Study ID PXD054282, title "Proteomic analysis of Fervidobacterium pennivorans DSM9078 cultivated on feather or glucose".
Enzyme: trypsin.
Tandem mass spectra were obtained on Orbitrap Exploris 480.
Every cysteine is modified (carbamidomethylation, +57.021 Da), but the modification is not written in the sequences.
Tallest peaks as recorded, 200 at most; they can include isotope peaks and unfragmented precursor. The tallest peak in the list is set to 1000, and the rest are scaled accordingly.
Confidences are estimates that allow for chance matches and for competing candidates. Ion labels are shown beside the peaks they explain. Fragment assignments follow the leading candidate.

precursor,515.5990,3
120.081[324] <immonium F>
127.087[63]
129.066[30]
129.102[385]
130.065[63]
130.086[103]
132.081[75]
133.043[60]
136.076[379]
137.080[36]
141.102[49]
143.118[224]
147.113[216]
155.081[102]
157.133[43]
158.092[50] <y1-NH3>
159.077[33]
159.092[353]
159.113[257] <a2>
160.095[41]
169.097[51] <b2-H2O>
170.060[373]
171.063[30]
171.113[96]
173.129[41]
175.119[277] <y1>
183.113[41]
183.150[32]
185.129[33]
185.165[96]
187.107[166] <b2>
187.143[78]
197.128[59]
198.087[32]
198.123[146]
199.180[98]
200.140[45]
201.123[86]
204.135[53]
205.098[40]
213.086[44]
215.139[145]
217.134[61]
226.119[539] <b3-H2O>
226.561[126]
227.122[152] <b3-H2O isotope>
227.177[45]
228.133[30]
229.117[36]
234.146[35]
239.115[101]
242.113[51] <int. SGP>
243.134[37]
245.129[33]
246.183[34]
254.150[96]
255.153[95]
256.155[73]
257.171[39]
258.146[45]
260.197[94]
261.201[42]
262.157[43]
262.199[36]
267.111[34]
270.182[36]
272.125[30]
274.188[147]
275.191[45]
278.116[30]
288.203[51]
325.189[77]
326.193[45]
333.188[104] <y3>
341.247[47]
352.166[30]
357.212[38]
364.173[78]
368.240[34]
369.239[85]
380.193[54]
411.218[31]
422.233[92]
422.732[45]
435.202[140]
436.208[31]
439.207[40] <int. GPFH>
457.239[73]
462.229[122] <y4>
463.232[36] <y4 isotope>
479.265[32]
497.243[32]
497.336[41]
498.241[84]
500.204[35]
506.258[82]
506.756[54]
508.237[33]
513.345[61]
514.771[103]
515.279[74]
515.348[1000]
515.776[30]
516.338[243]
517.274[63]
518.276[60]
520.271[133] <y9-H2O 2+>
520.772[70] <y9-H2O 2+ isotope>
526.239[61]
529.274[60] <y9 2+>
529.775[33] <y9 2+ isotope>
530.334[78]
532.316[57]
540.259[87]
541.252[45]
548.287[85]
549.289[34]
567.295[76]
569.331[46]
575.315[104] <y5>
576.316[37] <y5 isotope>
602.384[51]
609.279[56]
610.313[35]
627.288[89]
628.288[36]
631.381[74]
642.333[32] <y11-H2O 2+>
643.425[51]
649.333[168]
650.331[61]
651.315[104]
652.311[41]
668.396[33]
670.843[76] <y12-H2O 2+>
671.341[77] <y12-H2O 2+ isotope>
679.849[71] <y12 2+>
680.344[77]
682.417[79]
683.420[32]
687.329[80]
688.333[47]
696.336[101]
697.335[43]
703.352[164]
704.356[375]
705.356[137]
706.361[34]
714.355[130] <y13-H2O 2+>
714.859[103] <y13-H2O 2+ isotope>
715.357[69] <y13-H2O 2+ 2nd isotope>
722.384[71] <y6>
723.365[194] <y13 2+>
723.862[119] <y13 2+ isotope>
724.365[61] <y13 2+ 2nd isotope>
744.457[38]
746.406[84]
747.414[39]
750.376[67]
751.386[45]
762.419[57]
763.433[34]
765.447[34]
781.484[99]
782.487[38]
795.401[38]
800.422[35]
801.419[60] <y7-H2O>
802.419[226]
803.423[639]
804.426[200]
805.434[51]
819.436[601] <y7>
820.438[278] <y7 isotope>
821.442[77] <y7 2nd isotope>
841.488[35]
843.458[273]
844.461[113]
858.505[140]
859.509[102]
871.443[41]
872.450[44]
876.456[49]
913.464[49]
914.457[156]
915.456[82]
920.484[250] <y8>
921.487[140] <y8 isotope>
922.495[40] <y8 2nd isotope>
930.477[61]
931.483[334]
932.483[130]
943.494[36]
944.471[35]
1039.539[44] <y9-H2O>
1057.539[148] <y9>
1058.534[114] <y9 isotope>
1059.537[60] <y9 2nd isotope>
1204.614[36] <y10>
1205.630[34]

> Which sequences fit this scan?
VSGPFHTPFLESAR 0.99
Probably mixed in: LPKETIVITLACGK/3 at m/z 514.97, with y1 147.113, y2 204.135, y4 435.202, y5 548.287, b5 569.331, y6 649.333, b6 682.417, y7 762.419, b7 781.484